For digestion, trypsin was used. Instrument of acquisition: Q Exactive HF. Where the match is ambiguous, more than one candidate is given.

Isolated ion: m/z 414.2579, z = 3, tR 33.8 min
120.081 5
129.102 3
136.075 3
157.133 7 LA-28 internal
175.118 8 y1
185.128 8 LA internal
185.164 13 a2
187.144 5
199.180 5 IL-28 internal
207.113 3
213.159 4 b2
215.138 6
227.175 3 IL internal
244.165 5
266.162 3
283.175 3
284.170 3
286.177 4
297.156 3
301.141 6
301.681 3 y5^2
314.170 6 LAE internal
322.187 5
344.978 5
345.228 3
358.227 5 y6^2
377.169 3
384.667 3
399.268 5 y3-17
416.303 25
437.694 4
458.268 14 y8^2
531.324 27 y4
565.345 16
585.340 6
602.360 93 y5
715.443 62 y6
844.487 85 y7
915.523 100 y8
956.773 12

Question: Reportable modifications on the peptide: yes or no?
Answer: No.

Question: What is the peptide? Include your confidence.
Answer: VILAEIADKIR
Estimated probability: 99%

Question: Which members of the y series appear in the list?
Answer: y1, y4, y5, y6, y7 and y8.